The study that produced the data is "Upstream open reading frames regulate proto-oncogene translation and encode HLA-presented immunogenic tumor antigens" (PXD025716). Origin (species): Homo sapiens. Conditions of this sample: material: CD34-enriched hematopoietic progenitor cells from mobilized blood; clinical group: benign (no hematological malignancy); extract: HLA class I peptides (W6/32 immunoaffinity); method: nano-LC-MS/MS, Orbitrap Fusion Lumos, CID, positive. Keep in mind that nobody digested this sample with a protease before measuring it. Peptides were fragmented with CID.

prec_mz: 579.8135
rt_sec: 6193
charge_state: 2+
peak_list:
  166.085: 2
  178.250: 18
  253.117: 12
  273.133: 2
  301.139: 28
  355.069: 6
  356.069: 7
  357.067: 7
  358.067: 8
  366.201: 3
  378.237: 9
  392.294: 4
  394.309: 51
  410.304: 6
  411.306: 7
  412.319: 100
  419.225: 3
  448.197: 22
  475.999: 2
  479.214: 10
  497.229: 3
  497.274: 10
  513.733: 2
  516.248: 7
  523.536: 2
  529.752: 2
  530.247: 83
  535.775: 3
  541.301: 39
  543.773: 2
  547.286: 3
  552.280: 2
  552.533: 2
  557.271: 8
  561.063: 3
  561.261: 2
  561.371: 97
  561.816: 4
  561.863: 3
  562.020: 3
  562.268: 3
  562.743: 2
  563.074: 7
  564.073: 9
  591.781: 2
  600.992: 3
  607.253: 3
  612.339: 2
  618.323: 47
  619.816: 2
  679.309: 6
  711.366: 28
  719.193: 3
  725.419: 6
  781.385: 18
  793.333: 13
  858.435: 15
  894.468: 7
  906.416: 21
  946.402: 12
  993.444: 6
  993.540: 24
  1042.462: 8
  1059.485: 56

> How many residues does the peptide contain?
Residues: 10.

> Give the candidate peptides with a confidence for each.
{"AYAQLAYLVF": "secure, 99%"}

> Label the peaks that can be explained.
166.085: y1, 378.237: y3, 541.301: y4, 612.339: y5, 725.419: y6, 547.286: b5, 618.323: b6, 781.385: b7, 894.468: b8, 993.540: b9

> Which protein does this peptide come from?
Polycystin-2 (PKD2, Q13563), residues 610 to 619.

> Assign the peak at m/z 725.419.
It is y6 at m/z 725.419: the last 6 residues (LAYLVF), charge 1+.